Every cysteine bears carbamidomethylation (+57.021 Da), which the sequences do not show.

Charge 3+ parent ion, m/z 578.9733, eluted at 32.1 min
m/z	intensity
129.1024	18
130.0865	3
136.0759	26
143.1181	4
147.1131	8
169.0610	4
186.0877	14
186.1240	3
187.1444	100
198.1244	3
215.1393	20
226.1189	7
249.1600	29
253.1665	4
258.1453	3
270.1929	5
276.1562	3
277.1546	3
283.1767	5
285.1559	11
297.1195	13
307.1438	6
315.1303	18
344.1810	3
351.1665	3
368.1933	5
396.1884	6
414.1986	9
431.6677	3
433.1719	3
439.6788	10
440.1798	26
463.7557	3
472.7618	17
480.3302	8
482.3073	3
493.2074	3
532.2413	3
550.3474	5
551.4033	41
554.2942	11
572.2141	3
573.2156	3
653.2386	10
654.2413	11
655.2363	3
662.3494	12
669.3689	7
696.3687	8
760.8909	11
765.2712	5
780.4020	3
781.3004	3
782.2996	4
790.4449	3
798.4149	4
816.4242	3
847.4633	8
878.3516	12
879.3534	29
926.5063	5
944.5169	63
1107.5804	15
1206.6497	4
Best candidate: TLEGQVYPGKGGGSKEK
Probability correct: 99%
Elemental formula: C75H123N21O26
Monoisotopic mass: 1733.8948 Da
Backbone bonds with an ion: 10 of 16
From protein: LRP chaperone MESD (MESD, Q14696)
Residues: 184-200
Protein's organism: Homo sapiens
Residues the ladder does not order: T1-L2, G4-Q5, G11-K15
Ion assignments:
187.1444	a2
944.5169	y10
136.0759	Y immonium
215.1393	b2
315.1303	internal EGQ
129.1024	y1-18
472.7618	y10^2+
1107.5804	y11
186.0877	internal GQ
297.1195	internal EGQ-18
662.3494	y7
554.2942	y11^2+
285.1559	internal GQV
760.8909	y15^2+
414.1986	internal EGQV
696.3687	y14^2+
847.4633	y9
147.1131	y1
926.5063	y10-18
283.1767	internal PGK
1206.6497	y12
258.1453	y2-18
130.0865	y1-17
463.7557	y10-18^2+
344.1810	b3
790.4449	y8
276.1562	y2
186.1240	internal GK

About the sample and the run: Taxonomy: Homo sapiens. Experimental condition: clinical group: histologically normal; time: fetal; material: liver; extract: basic reversed-phase peptide fractionation; method: basic reversed-phase fractionation, LTQ Orbitrap Elite; fraction: 16. Tandem mass spectra were obtained by HCD.